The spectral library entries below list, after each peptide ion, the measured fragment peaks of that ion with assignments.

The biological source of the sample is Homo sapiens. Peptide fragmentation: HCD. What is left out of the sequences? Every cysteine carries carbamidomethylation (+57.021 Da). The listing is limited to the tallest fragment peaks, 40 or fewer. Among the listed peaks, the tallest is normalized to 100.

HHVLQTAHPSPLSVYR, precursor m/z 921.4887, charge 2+
m/z 110.071, Int. 67 = imm. H
m/z 129.102, Int. 27
m/z 136.076, Int. 25 = imm. Y
m/z 147.112, Int. 24
m/z 175.118, Int. 30 = y1+
m/z 258.097, Int. 35
m/z 263.138, Int. 32 = internal-VY
m/z 275.124, Int. 100 = b2+
m/z 310.176, Int. 42
m/z 332.160, Int. 48 = internal-SVY-H2O
m/z 332.202, Int. 9
m/z 350.171, Int. 42 = internal-SVY
m/z 356.181, Int. 75 = b3-H2O+
m/z 374.194, Int. 31 = b3+
m/z 409.243, Int. 26
m/z 431.229, Int. 23
m/z 449.236, Int. 17
m/z 485.238, Int. 28
m/z 495.224, Int. 19
m/z 513.232, Int. 26
m/z 572.305, Int. 20
m/z 816.427, Int. 9
m/z 838.512, Int. 18
m/z 852.958, Int. 19 = y15++
m/z 853.463, Int. 36 = y15++ isotope
m/z 912.478, Int. 10 = parent-H2O++
m/z 912.987, Int. 22 = parent-NH3++
m/z 918.501, Int. 99 = y8+
m/z 923.501, Int. 28
m/z 924.479, Int. 17 = b8+
m/z 1055.568, Int. 33 = y9+
m/z 1126.594, Int. 19 = y10+
m/z 1227.650, Int. 18 = y11+
m/z 1228.646, Int. 21 = y11+ isotope
m/z 1355.697, Int. 26 = y12+
m/z 1356.728, Int. 16
m/z 1468.777, Int. 30 = y13+
m/z 1469.797, Int. 43
m/z 1567.845, Int. 22 = y14+
m/z 1568.846, Int. 30 = y14+ isotope
P(correct): 99%

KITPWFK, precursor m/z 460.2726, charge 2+
m/z 110.072, Int. 16
m/z 120.081, Int. 45 = imm. F
m/z 129.102, Int. 100 = y1-H2O+
m/z 130.086, Int. 16 = y1-NH3+
m/z 136.076, Int. 6
m/z 147.112, Int. 24 = y1+
m/z 157.134, Int. 6
m/z 159.092, Int. 12 = imm. W
m/z 167.055, Int. 12
m/z 175.119, Int. 12
m/z 192.998, Int. 5
m/z 197.164, Int. 27
m/z 219.149, Int. 6
m/z 224.175, Int. 6 = b2-H2O+
m/z 225.043, Int. 17
m/z 225.160, Int. 6 = b2-NH3+
m/z 239.095, Int. 15
m/z 256.144, Int. 7 = internal-PW-CO
m/z 262.118, Int. 12
m/z 284.138, Int. 29 = internal-PW
m/z 294.181, Int. 37 = y2+
m/z 299.061, Int. 7
m/z 385.184, Int. 6 = internal-TPW
m/z 386.973, Int. 5
m/z 431.208, Int. 14 = internal-PWF
m/z 440.279, Int. 6 = b4+
m/z 451.760, Int. 34 = parent-NH3++
m/z 480.261, Int. 16 = y3+
m/z 482.285, Int. 6
m/z 532.255, Int. 5 = internal-TPWF
m/z 559.305, Int. 13 = y4-H2O+
m/z 577.311, Int. 60 = y4+
m/z 634.335, Int. 5
m/z 658.389, Int. 16
m/z 660.345, Int. 21 = y5-H2O+
m/z 678.359, Int. 70 = y5+
m/z 711.387, Int. 6
m/z 773.436, Int. 12 = b6+
m/z 782.417, Int. 14
m/z 791.441, Int. 42 = y6+
P(correct): 99%